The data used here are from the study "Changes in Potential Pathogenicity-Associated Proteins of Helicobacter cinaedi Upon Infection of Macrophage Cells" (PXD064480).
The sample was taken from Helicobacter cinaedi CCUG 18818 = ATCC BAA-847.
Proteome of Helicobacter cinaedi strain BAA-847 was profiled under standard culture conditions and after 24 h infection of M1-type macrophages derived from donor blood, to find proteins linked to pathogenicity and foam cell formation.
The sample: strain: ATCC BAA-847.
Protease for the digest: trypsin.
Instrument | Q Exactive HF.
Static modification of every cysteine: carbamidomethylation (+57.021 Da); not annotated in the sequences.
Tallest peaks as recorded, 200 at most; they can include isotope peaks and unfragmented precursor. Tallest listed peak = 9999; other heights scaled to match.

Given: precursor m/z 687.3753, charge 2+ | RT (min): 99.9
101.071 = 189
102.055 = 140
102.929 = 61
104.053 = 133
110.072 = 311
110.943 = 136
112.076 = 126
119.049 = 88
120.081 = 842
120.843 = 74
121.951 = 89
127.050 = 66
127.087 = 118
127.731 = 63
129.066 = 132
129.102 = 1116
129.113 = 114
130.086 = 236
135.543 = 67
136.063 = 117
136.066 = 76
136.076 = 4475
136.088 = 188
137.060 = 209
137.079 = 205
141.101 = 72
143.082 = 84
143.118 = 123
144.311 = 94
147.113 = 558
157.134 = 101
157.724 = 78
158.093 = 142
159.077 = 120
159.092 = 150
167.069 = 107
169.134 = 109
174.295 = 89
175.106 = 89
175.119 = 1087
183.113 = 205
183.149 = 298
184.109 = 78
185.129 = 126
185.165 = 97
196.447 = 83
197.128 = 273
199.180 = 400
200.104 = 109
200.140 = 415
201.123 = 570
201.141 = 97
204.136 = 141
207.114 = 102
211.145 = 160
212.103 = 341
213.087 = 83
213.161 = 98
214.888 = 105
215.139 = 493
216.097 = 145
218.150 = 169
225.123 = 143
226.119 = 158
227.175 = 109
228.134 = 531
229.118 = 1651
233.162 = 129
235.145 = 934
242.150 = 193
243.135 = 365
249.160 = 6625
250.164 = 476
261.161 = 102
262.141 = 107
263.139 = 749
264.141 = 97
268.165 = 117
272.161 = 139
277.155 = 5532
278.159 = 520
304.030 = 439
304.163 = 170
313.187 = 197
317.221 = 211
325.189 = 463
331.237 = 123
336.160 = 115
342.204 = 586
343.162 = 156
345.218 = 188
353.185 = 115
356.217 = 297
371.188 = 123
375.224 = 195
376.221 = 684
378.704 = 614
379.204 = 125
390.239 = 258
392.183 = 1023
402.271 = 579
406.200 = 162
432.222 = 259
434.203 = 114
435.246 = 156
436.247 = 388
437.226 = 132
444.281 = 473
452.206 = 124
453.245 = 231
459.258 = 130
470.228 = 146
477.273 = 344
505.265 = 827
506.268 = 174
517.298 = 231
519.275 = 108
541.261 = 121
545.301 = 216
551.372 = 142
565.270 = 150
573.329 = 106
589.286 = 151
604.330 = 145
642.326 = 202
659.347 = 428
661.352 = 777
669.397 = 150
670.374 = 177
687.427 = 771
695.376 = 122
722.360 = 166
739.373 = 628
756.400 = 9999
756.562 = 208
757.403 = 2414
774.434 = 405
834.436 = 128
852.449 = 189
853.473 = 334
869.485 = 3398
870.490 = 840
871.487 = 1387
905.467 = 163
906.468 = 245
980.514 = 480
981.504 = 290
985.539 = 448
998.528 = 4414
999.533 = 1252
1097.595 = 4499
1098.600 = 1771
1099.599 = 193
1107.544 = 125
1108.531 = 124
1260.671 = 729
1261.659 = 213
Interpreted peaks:
  175.119 y1 +R
  304.163 y2 +E
  432.222 y3 +Q
  545.301 y4 +L
  659.347 y5 +N
  756.400 y6 +P
  378.704 y6 2+
  869.485 y7 +L
  435.246 y7 2+
  998.528 y8 +E
  1097.595 y9 +V
  277.155 b2 +IY
  376.221 b3 +V
  505.265 b4 +E
  158.093 y1-NH3
  642.326 y5-NH3
  739.373 y6-NH3
  980.514 y8-H2O
  981.504 y8-NH3
  249.160 a2
  477.273 a4
  183.149 int LP-CO
  184.109 int PN-CO
  200.140 int NL-CO
  201.123 int VE-CO
  211.145 int LP
  212.103 int PN
  215.139 int EL-CO
  225.123 int EL-H2O
  228.134 int NL
  229.118 int VE
  235.145 int YV-CO
  242.150 int LQ
  243.135 int EL
  263.139 int YV
  325.189 int LPN
  342.204 int VEL
  392.183 int YVE
  453.245 int PNLQ
  101.071 imm Q
  102.055 imm E
  129.113 imm R
  136.076 imm Y
  137.079 imm Y isotope
  201.141 int NL-CO isotope
  250.164 a2 isotope
  264.141 int YV isotope
  278.159 b2 isotope
  379.204 y6 2+ isotope
  506.268 b4 isotope
  757.403 y6 isotope
  870.490 y7 isotope
  999.533 y8 isotope
  1098.600 y9 isotope
  1099.599 y9 2nd isotope
Peptide: IYVELPNLQER [confident]
PTMs: none
Share of listed intensity explained: 74%
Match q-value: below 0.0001
From protein: ATP-dependent metallopeptidase HflB (ftsH_1, A0AAI8MNX5)
Position in protein: 324-334
Residues the ladder does not order: I1-Y2